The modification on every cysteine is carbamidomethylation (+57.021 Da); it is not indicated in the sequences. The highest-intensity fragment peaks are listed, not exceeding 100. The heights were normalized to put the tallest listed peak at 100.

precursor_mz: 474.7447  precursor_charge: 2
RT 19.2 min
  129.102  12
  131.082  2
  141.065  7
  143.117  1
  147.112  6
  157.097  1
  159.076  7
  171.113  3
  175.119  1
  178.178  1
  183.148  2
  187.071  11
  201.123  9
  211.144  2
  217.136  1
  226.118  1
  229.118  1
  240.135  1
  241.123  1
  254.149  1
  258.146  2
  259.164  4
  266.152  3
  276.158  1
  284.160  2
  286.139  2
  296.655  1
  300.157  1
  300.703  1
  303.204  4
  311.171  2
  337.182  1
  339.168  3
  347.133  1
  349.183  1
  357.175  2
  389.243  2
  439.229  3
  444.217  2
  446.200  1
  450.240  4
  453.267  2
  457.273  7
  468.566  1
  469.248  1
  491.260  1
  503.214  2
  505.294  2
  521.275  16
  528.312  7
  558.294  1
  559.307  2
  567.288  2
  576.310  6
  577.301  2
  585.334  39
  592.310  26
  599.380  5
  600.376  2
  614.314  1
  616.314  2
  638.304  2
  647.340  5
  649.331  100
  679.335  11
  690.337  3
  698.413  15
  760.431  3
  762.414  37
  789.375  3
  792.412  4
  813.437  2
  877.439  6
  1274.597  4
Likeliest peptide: ADLGAAM(ox)GVK
Confidence: 99%
Modifications: oxidation on M7 | Precursor mass error: +0.2 ppm | Bonds covered: 8 of 9 | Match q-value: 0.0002 | From protein: H/ACA ribonucleoprotein complex subunit 2 (NHP2, Q9V3U2) | Protein positions: 119-128 | Organism: Drosophila melanogaster | Measured neutral mass: 947.475 Da | Order not fixed by the main ion series: G8-V9
Peak identities: y1 +K 147.11; y3 +GV 303.20; y4 +M(ox) 450.24; y5 +A 521.28; y6 +A 592.31; y6^2 296.66; y7 +G 649.33; y8 +L 762.41; y9 +D 877.44; y9^2 439.23; b2 +AD 187.07; b3 +L 300.16; b4 +G 357.18; y1-H2O 129.10; y5-CH4SO 457.27; y6-CH4SO 528.31; y7-CH4SO 585.33; y8-CH4SO 698.41; b4-H2O 339.17; a2 159.08; int LG-CO 143.12; int GV 157.10; int LG 171.11; int DL-CO 201.12; int DL 229.12; int DLG 286.14

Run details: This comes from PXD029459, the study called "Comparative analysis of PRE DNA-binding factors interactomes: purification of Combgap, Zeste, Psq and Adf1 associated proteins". Taxon: Drosophila melanogaster. The protease used was trypsin. Spectra were acquired on Orbitrap Fusion Lumos.